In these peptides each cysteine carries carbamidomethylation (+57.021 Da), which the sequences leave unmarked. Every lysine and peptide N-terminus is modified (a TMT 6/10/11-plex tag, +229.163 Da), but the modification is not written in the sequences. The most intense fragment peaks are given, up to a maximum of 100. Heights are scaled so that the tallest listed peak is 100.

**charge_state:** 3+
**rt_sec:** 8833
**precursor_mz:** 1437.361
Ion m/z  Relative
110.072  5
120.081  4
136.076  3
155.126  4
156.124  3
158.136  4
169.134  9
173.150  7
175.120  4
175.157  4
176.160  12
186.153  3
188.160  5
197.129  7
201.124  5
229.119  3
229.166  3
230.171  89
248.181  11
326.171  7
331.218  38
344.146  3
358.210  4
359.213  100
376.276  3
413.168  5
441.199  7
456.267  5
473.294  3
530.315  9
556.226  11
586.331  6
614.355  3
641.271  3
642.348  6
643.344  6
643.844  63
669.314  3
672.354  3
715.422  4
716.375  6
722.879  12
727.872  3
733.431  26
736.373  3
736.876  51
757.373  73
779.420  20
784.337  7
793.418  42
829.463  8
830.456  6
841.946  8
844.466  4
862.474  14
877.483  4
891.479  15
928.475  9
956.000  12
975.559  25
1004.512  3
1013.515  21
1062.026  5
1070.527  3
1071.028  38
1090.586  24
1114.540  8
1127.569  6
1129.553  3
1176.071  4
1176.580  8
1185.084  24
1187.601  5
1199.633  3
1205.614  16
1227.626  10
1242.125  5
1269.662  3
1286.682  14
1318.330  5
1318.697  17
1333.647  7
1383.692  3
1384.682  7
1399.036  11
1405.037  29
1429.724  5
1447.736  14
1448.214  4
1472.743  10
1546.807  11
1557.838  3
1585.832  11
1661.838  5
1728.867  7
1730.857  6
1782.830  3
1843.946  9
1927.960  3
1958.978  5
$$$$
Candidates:
  EPWDGKDGELPVEDDIDLS[Phospho]DVELDDLEKDEL | firm
PTMs: phosphorylation on S19; Matched intensity: 78%; Backbone bonds with an ion: 25 of 30; From protein: Protein disulfide-isomerase A6 (Pdia6, Q922R8); Organism: Mus musculus; Precursor neutral mass: 4309.061 Da; Residues the ladder does not order: G5-K6, L18-S19, K28-L31
Fragment matches: 169.134 -> int. PV-CO, 197.129 -> int. PV, 201.124 -> int. VE-CO, 229.119 -> int. VE, 230.171 -> tag ion, 326.171 -> int. PVE, 331.218 -> a1, 344.146 -> int. VED, 358.210 -> y4-H2O²⁺, 359.213 -> b1, 441.199 -> int. PVED, 456.267 -> b2, 473.294 -> int. KD, 530.315 -> int. DGK, 556.226 -> int. PVEDD, 586.331 -> b6²⁺, 614.355 -> a3, 642.348 -> b3, 643.844 -> b7²⁺, 669.314 -> int. PVEDDI, 672.354 -> b8²⁺, 715.422 -> y4-H2O, 727.872 -> b9-H2O²⁺, 733.431 -> y4, 736.876 -> b9²⁺, 757.373 -> b4, 793.418 -> b10²⁺, 841.946 -> b11²⁺, 844.466 -> y5-H2O, 862.474 -> y5, 891.479 -> b12²⁺, 928.475 -> int. PWDGKD, 956.000 -> b13²⁺, 975.559 -> y6, 1004.512 -> b14-H2O²⁺, 1013.515 -> b14²⁺, 1062.026 -> b15-H2O²⁺, 1071.028 -> b15²⁺, 1090.586 -> y7, 1127.569 -> b16²⁺, 1176.071 -> b17-H2O²⁺, 1176.580 -> b17-NH3²⁺, 1185.084 -> b17²⁺, 1187.601 -> y8-H2O, 1205.614 -> y8, 1269.662 -> b7-NH3, 1286.682 -> b7, 1318.697 -> y9, 1333.647 -> b20-H3PO4²⁺, 1429.724 -> y10-H2O, 1447.736 -> y10, 1472.743 -> b9, 1546.807 -> y11, 1557.838 -> a10, 1585.832 -> b10, 1661.838 -> y12, 1730.857 -> y13-H3PO4, 1843.946 -> y14-H3PO4, 1958.978 -> y15-H3PO4

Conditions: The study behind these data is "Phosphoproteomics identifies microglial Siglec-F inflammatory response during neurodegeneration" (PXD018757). The sample analysed here came from Mus musculus. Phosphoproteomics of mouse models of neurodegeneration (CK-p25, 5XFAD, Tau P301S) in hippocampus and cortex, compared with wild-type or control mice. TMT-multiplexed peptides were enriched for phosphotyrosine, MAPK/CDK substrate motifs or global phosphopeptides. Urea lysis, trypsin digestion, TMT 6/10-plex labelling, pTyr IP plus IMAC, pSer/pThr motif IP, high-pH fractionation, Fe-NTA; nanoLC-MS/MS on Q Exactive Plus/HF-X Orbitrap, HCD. Sample details: method: TMT labelled, phosphopeptide enrichment, LC-MS/MS. Proteins were digested with trypsin. Ions fragmented via HCD.